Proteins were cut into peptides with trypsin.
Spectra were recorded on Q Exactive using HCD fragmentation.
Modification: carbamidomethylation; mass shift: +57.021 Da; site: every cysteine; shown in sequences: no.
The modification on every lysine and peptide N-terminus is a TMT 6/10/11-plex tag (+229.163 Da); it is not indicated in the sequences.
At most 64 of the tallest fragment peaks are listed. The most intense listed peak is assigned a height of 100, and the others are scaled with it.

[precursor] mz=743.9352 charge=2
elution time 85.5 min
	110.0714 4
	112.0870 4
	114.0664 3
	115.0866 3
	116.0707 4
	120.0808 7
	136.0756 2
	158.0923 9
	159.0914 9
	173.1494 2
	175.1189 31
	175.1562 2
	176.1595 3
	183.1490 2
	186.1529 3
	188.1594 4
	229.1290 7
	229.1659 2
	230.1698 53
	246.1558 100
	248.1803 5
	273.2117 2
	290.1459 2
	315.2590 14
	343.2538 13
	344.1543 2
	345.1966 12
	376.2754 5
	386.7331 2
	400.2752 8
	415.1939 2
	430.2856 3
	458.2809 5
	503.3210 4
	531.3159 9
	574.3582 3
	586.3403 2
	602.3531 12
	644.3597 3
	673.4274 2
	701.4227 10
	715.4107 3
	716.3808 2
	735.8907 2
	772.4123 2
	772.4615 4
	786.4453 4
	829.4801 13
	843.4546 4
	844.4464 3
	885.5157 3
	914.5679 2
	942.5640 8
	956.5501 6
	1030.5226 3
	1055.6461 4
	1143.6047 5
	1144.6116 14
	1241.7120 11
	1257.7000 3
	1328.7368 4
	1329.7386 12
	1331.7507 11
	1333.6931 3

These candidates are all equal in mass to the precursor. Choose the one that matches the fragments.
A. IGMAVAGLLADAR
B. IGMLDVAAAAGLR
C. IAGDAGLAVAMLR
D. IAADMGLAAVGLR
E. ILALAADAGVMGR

Choice A (IGMAVAGLLADAR). Matching b and y ions: 17 for A, 7 for B, 4 for C, 3 for D and 3 for E.

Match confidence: 99%
Fragment annotation: R-NH3 immonium (112.0870); y1-NH3 (158.0923); y1 (175.1189); y2-NH3 (229.1290); intact tag (230.1698); y2 (246.1558); a1 (315.2590); b1 (343.2538); y3-NH3 (344.1543); b2 (400.2752); y4-NH3 (415.1939); a3 (503.3210); b3 (531.3159); a4 (574.3582); b4 (602.3531); a5 (673.4274); b5 (701.4227); y7 (715.4107); b6 (772.4615); y8 (786.4453); b7 (829.4801); y9 (885.5157); a8 (914.5679); b8 (942.5640); y10 (956.5501); b9 (1055.6461); y12 (1144.6116); b11 (1241.7120)